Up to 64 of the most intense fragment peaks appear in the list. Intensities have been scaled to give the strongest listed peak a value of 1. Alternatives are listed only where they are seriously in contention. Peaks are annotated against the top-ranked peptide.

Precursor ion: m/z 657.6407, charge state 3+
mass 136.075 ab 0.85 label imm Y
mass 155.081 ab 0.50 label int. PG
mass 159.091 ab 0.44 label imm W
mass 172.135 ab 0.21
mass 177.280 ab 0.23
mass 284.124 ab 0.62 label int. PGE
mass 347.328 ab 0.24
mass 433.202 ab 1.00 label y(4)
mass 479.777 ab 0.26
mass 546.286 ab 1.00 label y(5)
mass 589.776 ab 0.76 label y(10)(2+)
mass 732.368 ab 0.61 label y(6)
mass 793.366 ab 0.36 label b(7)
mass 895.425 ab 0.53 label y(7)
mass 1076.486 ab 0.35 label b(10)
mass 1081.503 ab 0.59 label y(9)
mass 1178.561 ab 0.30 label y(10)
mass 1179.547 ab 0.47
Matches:
  GKNYC(cam)GLPGEYWLGNDK 0.90
Modified residues: carbamidomethylation on C5
Mass error: +0.5 ppm
Backbone bonds with an ion: 6 of 16
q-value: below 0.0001
From protein: Fibrinogen beta chain (FGB, P02675)
Precursor neutral mass: 1969.900 Da
Termini: one end was not made by the enzyme
Residues the ladder does not order: G1-L7, G9-E10, G14-K17

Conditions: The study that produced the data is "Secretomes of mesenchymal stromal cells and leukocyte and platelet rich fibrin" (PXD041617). The sample under study is from Homo sapiens. Sample details: material: L-PRF conditioned medium; extract: conditioned medium, 3 kDa ultrafiltration. The digestion used trypsin. Note that the data were acquired on LTQ Orbitrap Elite with HCD fragmentation.